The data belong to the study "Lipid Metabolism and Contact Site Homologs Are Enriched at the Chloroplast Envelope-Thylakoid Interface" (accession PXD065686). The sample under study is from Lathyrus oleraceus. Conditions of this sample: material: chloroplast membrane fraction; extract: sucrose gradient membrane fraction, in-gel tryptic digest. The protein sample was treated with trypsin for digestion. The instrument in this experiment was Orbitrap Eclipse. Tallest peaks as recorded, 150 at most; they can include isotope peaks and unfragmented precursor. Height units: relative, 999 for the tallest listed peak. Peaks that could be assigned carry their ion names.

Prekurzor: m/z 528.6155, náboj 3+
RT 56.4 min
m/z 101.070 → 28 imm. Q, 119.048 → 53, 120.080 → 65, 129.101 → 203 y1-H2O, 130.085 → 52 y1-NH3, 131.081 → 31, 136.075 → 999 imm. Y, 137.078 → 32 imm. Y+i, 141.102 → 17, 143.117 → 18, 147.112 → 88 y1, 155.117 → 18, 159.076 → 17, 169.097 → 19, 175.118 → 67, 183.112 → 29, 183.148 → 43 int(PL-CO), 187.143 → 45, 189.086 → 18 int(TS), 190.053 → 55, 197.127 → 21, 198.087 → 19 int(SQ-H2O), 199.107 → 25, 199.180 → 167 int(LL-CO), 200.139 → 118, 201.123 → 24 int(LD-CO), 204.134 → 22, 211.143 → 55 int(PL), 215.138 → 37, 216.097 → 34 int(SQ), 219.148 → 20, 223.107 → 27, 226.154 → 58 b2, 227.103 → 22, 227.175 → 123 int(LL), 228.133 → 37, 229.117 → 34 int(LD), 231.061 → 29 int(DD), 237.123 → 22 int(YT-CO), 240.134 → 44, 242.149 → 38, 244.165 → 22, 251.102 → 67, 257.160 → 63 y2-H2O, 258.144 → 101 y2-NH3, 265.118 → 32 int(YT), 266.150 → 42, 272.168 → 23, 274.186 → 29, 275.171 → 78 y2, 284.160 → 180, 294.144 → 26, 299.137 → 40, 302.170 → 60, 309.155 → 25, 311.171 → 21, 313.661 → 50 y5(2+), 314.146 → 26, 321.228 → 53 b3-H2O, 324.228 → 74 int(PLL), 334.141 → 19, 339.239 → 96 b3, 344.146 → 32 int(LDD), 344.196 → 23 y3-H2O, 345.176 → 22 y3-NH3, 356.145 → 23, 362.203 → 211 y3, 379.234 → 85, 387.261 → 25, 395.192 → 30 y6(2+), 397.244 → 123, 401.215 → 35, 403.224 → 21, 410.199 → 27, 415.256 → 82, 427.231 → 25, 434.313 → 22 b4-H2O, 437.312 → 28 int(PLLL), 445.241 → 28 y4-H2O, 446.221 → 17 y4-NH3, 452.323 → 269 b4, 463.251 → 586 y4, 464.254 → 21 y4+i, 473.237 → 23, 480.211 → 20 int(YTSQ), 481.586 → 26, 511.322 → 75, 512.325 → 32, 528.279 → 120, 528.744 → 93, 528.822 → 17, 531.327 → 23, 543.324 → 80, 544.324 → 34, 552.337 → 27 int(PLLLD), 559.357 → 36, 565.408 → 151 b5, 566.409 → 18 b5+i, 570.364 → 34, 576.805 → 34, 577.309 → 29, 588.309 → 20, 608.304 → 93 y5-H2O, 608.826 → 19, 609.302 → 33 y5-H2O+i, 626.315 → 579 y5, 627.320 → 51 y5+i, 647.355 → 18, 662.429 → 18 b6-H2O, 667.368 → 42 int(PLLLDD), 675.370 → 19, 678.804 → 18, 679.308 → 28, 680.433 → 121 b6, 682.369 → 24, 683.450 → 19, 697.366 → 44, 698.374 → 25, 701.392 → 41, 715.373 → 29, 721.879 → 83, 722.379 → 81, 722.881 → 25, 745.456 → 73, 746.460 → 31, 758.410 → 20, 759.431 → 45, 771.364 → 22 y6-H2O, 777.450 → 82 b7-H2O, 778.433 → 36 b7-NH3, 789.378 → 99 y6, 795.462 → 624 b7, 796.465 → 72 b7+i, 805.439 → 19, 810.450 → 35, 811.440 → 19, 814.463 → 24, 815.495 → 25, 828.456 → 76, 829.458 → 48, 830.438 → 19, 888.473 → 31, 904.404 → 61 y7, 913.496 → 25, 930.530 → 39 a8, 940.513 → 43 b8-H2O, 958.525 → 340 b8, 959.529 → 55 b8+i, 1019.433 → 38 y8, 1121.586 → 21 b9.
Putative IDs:
  KPLLLDDYYTSQK (confident, 99%)
Modifications: none | Molecular formula: C73H114N16O23 | Theoretical neutral mass: 1582.8243 Da | Error: +0.3 ppm | Cleavages seen: 11 of 12 | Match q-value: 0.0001 | Observed mass: 1582.825 Da | Order taken from the database: K1-P2